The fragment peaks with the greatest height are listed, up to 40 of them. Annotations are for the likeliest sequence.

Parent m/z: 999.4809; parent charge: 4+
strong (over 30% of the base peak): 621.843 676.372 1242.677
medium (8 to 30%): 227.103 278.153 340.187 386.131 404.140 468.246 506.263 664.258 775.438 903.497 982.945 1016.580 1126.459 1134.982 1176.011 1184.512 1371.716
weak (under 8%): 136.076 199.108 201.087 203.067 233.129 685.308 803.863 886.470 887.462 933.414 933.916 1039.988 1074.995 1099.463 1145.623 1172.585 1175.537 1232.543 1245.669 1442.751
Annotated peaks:
- y11, 1242.68
- y11²⁺, 621.84
- y6, 676.37
- b21²⁺, 1184.51
- b20²⁺, 1134.98
- internal-EP, 227.10
- y7, 775.44
- b21-NH3²⁺, 1176.01
- y4, 506.26
- b4-H2O, 386.13
- y9, 1016.58
- internal-PELQ, 468.25
- y8, 903.50
- y12, 1371.72
- b20-NH3²⁺, 1126.46
- y2, 278.15
- b6, 664.26
- b4, 404.14
- internal-PEL, 340.19
- b2, 203.07
- y13, 1442.75
- internal-EP-CO, 199.11
- y10, 1145.62
- b22-NH3²⁺, 1232.54
- b19²⁺, 1099.46
- Y immonium, 136.08
- y8-NH3, 886.47
- internal-AE, 201.09
Match: DSSNPYPNFNFNISHQGDYAVLAAEPELQVGIDIMK via the M+1 peak - 0.90
Matched intensity: 84%
Bond coverage: 16 of 35
Protein: L-aminoadipate-semialdehyde dehydrogenase-phosphopantetheinyl transferase (AASDHPPT, Q9NRN7)
Taxon: Homo sapiens

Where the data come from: This one is from Homo sapiens. The peptides result from digestion with trypsin. Method used for fragmentation: HCD.